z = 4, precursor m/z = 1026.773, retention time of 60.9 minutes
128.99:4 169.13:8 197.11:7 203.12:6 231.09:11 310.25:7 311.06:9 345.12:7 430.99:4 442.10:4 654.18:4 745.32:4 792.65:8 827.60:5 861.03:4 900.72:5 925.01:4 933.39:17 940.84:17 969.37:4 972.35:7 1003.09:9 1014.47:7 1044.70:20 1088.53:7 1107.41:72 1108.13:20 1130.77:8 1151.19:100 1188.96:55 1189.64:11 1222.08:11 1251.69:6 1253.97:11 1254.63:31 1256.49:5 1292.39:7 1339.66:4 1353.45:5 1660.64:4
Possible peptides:
* TENPVLMGMSSQNGQLRGPLKPNAGPGGGGTQTQQINQLK (high)
Modified residues: none
Molecular formula: C171H287N55O58S2
Monoisotopic mass: 4103.0640 Da
Bond coverage: 11 of 39
Protein: RNA helicase (ddx6.S, A0A310UBP8)
Species: Xenopus laevis
Labelled peaks:
128.99 4 y_1-18
169.13 8 ?
197.11 7 ?
203.12 6 a_2
231.09 11 b_2
310.25 7 ?
311.06 9 ?
345.12 7 b_3
430.99 4 ?
442.10 4 b_4
654.18 4 b_6
745.32 4 ?
792.65 8 y_16^2
827.60 5 ?
861.03 4 ?
900.72 5 ?
925.01 4 ?
933.39 17 y_19^2
940.84 17 ?
969.37 4 ?
972.35 7 y_8
1003.09 9 ?
1014.47 7 ?
1044.70 20 y_31^3
1088.53 7 y_32^3
1107.41 72 y_33^3
1108.13 20 ?
1130.77 8 ?
1151.19 100 y_34^3
1188.96 55 y_35^3
1189.64 11 ?
1222.08 11 y_36^3
1251.69 6 ?
1253.97 11 y_37^3
1254.63 31 ?
1256.49 5 ?
1292.39 7 ?
1339.66 4 ?
1353.45 5 ?
1660.64 4 y_33^2

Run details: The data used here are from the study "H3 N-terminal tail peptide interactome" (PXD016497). organism=Xenopus laevis. Experimental condition: material: egg extract; extract: biotinylated H3.3 N-terminal tail peptide pull-down, streptavidin beads. Proteins were subjected to digestion with trypsin. Instrument: Orbitrap Fusion; fragmentation: HCD. Low-resolution MS/MS; allow 0.5 m/z on fragment masses.